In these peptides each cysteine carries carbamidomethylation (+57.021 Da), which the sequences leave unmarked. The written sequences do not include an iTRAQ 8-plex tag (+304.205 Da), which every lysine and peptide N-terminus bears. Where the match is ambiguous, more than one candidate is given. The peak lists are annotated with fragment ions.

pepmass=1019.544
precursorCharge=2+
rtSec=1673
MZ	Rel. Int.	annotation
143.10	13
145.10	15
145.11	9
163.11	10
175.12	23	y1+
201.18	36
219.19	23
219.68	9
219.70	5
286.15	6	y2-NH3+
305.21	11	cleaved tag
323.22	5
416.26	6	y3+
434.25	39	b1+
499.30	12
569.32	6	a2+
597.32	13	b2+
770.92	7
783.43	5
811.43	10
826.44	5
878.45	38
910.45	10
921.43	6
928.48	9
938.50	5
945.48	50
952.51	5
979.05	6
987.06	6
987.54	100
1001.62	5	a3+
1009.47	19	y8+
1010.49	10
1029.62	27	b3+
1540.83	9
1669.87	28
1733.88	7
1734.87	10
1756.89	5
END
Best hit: EYKP[Oxidation]GYEMLQR
Confidence in the match: 0.70
Alternative assignments: EYKPGYEM[Oxidation]LQR, probability 0.25
Taxon: Penaeus vannamei
Measured neutral mass: 2037.073 Da

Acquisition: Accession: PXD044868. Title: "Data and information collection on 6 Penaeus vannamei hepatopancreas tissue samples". Sampled organism(s): Penaeus vannamei. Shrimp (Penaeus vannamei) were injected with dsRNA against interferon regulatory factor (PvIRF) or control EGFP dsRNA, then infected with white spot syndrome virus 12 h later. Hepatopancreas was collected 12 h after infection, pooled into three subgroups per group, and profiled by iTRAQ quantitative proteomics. Sample details: material: hepatopancreas; treatment: white spot syndrome virus infection; time: 12 h post infection. Digestion of the proteins employed trypsin. Source instrument: Q Exactive HF.